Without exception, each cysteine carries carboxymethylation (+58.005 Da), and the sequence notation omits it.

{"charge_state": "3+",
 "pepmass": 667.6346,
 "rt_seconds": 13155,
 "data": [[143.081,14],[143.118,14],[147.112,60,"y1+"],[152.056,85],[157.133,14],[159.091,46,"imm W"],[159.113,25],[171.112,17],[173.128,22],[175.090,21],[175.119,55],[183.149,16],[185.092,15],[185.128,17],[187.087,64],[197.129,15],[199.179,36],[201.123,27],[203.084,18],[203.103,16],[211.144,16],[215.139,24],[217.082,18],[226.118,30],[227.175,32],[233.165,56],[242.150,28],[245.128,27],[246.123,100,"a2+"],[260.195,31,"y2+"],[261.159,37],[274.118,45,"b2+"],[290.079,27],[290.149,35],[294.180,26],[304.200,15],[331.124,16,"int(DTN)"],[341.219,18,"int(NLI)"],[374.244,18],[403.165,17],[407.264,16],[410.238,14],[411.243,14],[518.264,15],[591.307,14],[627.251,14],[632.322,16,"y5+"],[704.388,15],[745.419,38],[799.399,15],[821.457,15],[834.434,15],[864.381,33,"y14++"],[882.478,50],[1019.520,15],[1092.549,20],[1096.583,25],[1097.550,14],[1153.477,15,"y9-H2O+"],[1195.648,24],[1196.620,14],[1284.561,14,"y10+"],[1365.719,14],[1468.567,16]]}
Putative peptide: SWDTNLIECNLDQELK with a sodium ion in place of a proton (+21.982 Da); the site is not settled 40%; alternatively none of these 60%
Neutral mass: 1999.882 Da

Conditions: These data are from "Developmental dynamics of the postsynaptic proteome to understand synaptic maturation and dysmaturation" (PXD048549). Organisms in this study: Callithrix jacchus and Mus musculus. Experimental condition: health: normal; time: adult; extract: postsynaptic density fraction. Proteolytic enzyme: trypsin. Instrument and fragmentation method: Q Exactive HF-X, HCD.